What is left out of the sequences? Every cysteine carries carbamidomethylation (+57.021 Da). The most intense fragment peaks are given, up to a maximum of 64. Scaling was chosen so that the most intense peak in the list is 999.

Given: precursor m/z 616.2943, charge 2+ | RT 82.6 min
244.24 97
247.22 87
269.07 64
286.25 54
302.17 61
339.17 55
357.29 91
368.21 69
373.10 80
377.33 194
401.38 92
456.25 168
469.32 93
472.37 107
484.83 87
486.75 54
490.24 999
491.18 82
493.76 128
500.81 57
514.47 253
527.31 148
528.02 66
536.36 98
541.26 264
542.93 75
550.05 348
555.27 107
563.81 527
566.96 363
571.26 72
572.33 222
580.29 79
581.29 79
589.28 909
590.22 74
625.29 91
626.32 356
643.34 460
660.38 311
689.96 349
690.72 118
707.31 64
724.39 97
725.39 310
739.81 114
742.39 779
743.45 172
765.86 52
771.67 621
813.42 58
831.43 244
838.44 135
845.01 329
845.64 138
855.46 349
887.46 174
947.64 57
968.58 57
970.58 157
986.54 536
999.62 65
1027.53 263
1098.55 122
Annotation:
490.24 → y5
589.28 → y6 +V
660.38 → y7 +A
831.43 → y9 +GN
302.17 → b3 +VSD
401.38 → b4 +V
572.33 → b6 +GN
643.34 → b7 +A
742.39 → b8 +V
855.46 → b9 +L
970.58 → b10 +D
1027.53 → b11 +G
1098.55 → b12 +A
571.26 → y6-H2O
813.42 → y9-H2O
555.27 → b6-NH3
625.29 → b7-H2O
626.32 → b7-NH3
724.39 → b8-H2O
725.39 → b8-NH3
838.44 → b9-NH3
373.10 → a4
999.62 → a11
491.18 → y5 isotope
590.22 → y6 isotope
743.45 → b8 isotope
Candidate sequences:
1) VSDVGNAVLDGAD, probability 99%
PTMs: none; Formula: C50H82N14O22; Precursor error: +1.0 ppm; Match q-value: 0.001; Peptide ends: one end was not made by the enzyme; Stretches of unproven order: V1-D3, G5-N6

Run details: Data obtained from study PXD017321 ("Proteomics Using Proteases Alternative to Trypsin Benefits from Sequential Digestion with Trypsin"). The biological material was derived from Schizosaccharomyces pombe OY26. Experimental condition: strain: oy26; material: whole cell lysate; extract: in-gel digest with GluC. The digesting enzyme was Glu-C. Precursors were fragmented using CID; instrument: LTQ Orbitrap Elite. Expect fragment mass errors of up to 0.5 m/z.